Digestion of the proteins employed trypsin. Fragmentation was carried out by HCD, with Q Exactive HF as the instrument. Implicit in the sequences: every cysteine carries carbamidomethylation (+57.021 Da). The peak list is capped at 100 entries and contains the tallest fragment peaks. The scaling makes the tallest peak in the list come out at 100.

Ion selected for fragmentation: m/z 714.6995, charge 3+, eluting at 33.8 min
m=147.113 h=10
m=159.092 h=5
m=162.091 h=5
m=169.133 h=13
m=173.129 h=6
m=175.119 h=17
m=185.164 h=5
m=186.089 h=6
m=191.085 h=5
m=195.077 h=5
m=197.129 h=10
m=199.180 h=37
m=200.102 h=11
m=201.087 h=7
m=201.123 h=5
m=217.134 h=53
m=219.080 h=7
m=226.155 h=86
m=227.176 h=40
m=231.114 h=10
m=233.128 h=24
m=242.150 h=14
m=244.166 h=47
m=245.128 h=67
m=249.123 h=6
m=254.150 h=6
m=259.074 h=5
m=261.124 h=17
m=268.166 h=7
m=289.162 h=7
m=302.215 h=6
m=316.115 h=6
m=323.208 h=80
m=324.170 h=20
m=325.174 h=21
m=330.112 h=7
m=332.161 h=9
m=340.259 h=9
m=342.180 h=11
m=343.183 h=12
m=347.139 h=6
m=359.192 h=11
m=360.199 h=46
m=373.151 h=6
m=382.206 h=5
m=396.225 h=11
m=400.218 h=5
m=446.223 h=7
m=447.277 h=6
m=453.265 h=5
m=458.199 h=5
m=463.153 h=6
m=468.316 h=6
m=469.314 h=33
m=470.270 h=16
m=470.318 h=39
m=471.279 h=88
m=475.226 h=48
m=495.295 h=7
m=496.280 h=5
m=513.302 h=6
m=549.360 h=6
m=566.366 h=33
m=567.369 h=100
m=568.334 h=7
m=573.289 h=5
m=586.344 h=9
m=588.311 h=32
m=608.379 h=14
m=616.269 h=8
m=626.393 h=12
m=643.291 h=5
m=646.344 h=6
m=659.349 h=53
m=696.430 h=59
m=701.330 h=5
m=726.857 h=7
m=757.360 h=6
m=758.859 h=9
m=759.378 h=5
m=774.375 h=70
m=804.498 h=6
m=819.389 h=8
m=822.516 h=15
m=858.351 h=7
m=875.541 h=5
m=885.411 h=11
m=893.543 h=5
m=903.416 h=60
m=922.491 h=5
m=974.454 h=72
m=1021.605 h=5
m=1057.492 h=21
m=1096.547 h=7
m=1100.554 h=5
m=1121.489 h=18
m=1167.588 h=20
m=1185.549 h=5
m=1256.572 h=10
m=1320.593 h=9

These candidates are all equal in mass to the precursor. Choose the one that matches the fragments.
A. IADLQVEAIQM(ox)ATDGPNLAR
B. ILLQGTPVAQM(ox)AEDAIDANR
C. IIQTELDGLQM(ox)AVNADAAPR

Choice B, ILLQGTPVAQM(ox)AEDAIDANR. The counts of b and y ions that match are 1 for A, 19 for B and 2 for C.

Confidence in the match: almost certain, 99%
Interpreted peaks:
175.119 → y1
199.180 → a2
227.176 → b2
268.166 → PVA internal
289.162 → y2
316.115 → AED internal
340.259 → b3
347.139 → AQM(ox) internal
360.199 → y3
396.225 → PVAQ internal
400.218 → LQGT internal
458.199 → y4-NH3
463.153 → M(ox)AED internal
468.316 → b4
475.226 → y4
588.311 → y5
608.379 → b6-H2O
616.269 → y11-H2O++
626.393 → b6
659.349 → y6
701.330 → y13-H2O++
726.857 → y14-CH4SO++
758.859 → y14++
774.375 → y7
804.498 → b8-H2O
822.516 → b8
875.541 → b9-H2O
885.411 → y8-H2O
893.543 → b9
903.416 → y8
974.454 → y9
1021.605 → b10
1057.492 → y10-CH4SO
1121.489 → y10
1185.549 → y11-CH4SO
1320.593 → y12